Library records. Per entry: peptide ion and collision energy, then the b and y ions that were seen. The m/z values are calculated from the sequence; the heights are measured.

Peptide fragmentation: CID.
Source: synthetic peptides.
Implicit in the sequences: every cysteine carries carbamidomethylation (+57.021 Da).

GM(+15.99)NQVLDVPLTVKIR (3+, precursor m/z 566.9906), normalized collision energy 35
[
mz:205.064 int:400 = b2
mz:319.107 int:200 = b3
mz:413.779 int:1801 = y7 2+
mz:416.298 int:100 = y3
mz:447.166 int:1000 = b4
mz:463.313 int:2300 = y8 2+
mz:515.366 int:200 = y4
mz:520.827 int:2100 = y9 2+
mz:546.234 int:3501 = b5
mz:577.369 int:5400 = y10 2+
mz:616.414 int:300 = y5
mz:626.903 int:3999 = y11 2+
mz:659.318 int:200 = b6
mz:690.932 int:900 = y12 2+
mz:747.954 int:10000 = y13 2+
mz:774.345 int:400 = b7
mz:826.551 int:900 = y7
mz:873.413 int:200 = b8
]

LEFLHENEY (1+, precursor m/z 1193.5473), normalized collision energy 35
[
mz:390.202 int:200 = b3
mz:503.286 int:100 = b4
mz:640.345 int:2400 = b5
mz:691.268 int:3601 = y5
mz:769.388 int:5200 = b6
mz:804.352 int:900 = y6
mz:883.431 int:2800 = b7
mz:951.421 int:2600 = y7
mz:1012.473 int:10000 = b8
mz:1080.463 int:100 = y8
]

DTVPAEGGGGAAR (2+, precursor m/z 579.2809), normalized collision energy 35
[
mz:217.082 int:100 = b2
mz:316.150 int:500 = b3
mz:413.203 int:200 = b4
mz:421.709 int:10000 = y10 2+
mz:471.244 int:1300 = y11 2+
mz:488.258 int:200 = y6
mz:521.767 int:100 = y12 2+
mz:545.279 int:900 = y7
mz:613.283 int:400 = b6
mz:674.322 int:400 = y8
mz:745.359 int:200 = y9
mz:842.411 int:6699 = y10
mz:941.480 int:100 = y11
]

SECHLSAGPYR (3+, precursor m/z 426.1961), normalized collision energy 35
[
mz:169.595 int:100 = y2 2+
mz:217.082 int:2000 = b2
mz:218.121 int:1100 = y3 2+
mz:246.632 int:1400 = y4 2+
mz:282.150 int:700 = y5 2+
mz:314.131 int:400 = b5 2+
mz:325.666 int:400 = y6 2+
mz:338.182 int:700 = y2
mz:357.647 int:1700 = b6 2+
mz:377.113 int:200 = b3
mz:382.208 int:300 = y7 2+
mz:393.166 int:1400 = b7 2+
mz:435.235 int:2200 = y3
mz:450.738 int:400 = y8 2+
mz:492.257 int:3301 = y4
mz:514.171 int:600 = b4
mz:530.753 int:10000 = y9 2+
mz:551.735 int:100 = b10 2+
mz:563.294 int:2000 = y5
mz:595.275 int:500 = y10 2+
mz:627.255 int:300 = b5
mz:650.326 int:800 = y6
mz:714.288 int:600 = b6
mz:763.410 int:200 = y7
mz:785.325 int:400 = b7
mz:842.346 int:400 = b8
]

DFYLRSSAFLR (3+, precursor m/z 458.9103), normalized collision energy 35
[
mz:175.119 int:300 = y1
mz:218.139 int:100 = y3 2+
mz:263.103 int:2100 = b2
mz:288.203 int:200 = y2
mz:348.179 int:300 = b5 2+
mz:418.741 int:900 = y7 2+
mz:426.166 int:1000 = b3
mz:435.271 int:1200 = y3
mz:470.730 int:200 = b8 2+
mz:475.283 int:2400 = y8 2+
mz:506.309 int:800 = y4
mz:539.250 int:200 = b4
mz:556.814 int:10000 = y9 2+
mz:593.341 int:100 = y5
mz:680.373 int:300 = y6
]

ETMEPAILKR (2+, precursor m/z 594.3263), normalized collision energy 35
[
mz:303.214 int:488 = y2
mz:349.240 int:1464 = y6 2+
mz:362.138 int:244 = b3
mz:416.298 int:1464 = y3
mz:479.281 int:1708 = y8 2+
mz:491.181 int:975 = b4
mz:529.382 int:1464 = y4
mz:600.419 int:244 = y5
mz:697.472 int:10000 = y6
mz:772.355 int:244 = b7
mz:826.515 int:1464 = y7
mz:957.555 int:975 = y8
]

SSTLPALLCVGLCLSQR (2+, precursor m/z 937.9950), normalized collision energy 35
[
mz:303.178 int:300 = y2
mz:389.203 int:300 = b4
mz:390.210 int:1300 = y3
mz:503.294 int:1000 = y4
mz:557.293 int:300 = b6
mz:663.324 int:3201 = y5
mz:670.377 int:700 = b7
mz:743.897 int:10000 = y13 2+
mz:776.408 int:1700 = y6
mz:783.461 int:700 = b8
mz:800.439 int:1100 = y14 2+
mz:833.430 int:7002 = y7
mz:850.963 int:400 = y15 2+
mz:894.479 int:200 = y16 2+
mz:932.498 int:900 = y8
mz:1042.560 int:1400 = b10
mz:1092.529 int:7100 = y9
mz:1099.582 int:600 = b11
mz:1205.613 int:5000 = y10
mz:1212.666 int:900 = b12
mz:1318.697 int:1500 = y11
mz:1372.696 int:600 = b13
mz:1389.734 int:400 = y12
mz:1485.780 int:1000 = b14
mz:1486.787 int:7100 = y13
mz:1572.812 int:500 = b15
mz:1700.871 int:400 = b16
]

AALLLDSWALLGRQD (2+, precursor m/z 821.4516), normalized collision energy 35
[
mz:256.166 int:200 = b3
mz:262.103 int:900 = y2
mz:369.250 int:600 = b4
mz:418.204 int:2900 = y3
mz:475.226 int:10000 = y4
mz:482.334 int:700 = b5
mz:588.310 int:4399 = y5
mz:597.361 int:600 = b6
mz:684.393 int:900 = b7
mz:690.904 int:4600 = b13 2+
mz:693.872 int:300 = y12 2+
mz:701.394 int:4099 = y6
mz:750.414 int:400 = y13 2+
mz:754.933 int:2100 = b14 2+
mz:772.431 int:2800 = y7
mz:870.472 int:1200 = b8
mz:941.509 int:2900 = b9
mz:958.510 int:800 = y8
mz:1045.542 int:1200 = y9
mz:1054.593 int:4399 = b10
mz:1160.569 int:1700 = y10
mz:1167.677 int:6499 = b11
mz:1224.699 int:2400 = b12
mz:1273.654 int:800 = y11
mz:1380.800 int:5298 = b13
mz:1386.738 int:200 = y12
]

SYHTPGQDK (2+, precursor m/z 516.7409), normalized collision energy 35
[
mz:245.108 int:200 = b4 2+
mz:251.103 int:300 = b2
mz:262.140 int:400 = y2
mz:386.175 int:100 = b7 2+
mz:388.162 int:3301 = b3
mz:390.198 int:100 = y3
mz:391.693 int:10000 = y7 2+
mz:443.688 int:100 = b8 2+
mz:447.220 int:300 = y4
mz:473.225 int:1500 = y8 2+
mz:489.209 int:2800 = b4
mz:544.273 int:5000 = y5
mz:586.262 int:100 = b5
mz:643.283 int:200 = b6
mz:645.320 int:4800 = y6
mz:771.342 int:400 = b7
mz:782.379 int:1600 = y7
mz:886.369 int:800 = b8
]

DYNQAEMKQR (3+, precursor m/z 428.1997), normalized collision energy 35
[
mz:279.098 int:600 = b2
mz:281.660 int:400 = y4 2+
mz:346.181 int:200 = y5 2+
mz:381.700 int:700 = y6 2+
mz:393.140 int:300 = b3
mz:445.729 int:1000 = y7 2+
mz:502.751 int:10000 = y8 2+
mz:584.282 int:100 = y9 2+
]

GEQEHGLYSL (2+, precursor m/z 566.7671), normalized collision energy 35
[
mz:187.071 int:200 = b2
mz:219.134 int:4399 = y2
mz:315.130 int:100 = b3
mz:382.197 int:3401 = y3
mz:444.173 int:1000 = b4
mz:457.704 int:1000 = b8 2+
mz:473.735 int:1700 = y8 2+
mz:495.281 int:100 = y4
mz:501.220 int:8501 = b9 2+
mz:538.256 int:600 = y9 2+
mz:552.303 int:300 = y5
mz:581.231 int:300 = b5
mz:638.253 int:100 = b6
mz:689.362 int:400 = y6
mz:751.337 int:7598 = b7
mz:818.404 int:400 = y7
mz:914.400 int:10000 = b8
mz:946.463 int:400 = y8
mz:1001.432 int:2000 = b9
]